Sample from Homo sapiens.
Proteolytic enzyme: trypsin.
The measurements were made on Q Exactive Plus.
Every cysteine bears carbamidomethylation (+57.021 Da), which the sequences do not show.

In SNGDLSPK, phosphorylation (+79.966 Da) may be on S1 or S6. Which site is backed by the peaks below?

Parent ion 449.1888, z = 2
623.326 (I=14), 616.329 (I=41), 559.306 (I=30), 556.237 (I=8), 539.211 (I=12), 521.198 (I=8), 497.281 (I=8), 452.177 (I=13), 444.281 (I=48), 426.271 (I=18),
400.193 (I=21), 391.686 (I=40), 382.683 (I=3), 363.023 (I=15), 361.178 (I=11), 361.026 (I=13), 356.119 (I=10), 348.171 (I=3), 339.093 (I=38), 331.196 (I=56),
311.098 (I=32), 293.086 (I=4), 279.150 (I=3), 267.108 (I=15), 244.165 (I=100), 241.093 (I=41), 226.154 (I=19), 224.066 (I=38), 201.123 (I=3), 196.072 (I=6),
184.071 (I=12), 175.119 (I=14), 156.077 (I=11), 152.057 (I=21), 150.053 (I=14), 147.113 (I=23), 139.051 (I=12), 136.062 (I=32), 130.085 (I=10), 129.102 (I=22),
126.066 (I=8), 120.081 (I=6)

The site is S1, that is, S[Phospho]NGDLSPK. S1 fits y_3+ at 331.196, y_4+ at 444.281 and y_6+ at 616.329; the alternative, S6, fails to.

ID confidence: 99%
Annotation: [(129.10, "y_1-H2O+"), (130.09, "y_1-NH3+"), (147.11, "y_1+"), (184.07, "b_2-H3PO4+"), (201.12, "internal-LS"), (226.15, "y_2-H2O+"), (241.09, "b_3-H3PO4+"), (244.17, "y_2+"), (331.20, "y_3+"), (356.12, "b_4-H3PO4+"), (426.27, "y_4-H2O+"), (444.28, "y_4+"), (556.24, "b_6-H3PO4+"), (559.31, "y_5+"), (616.33, "y_6+")]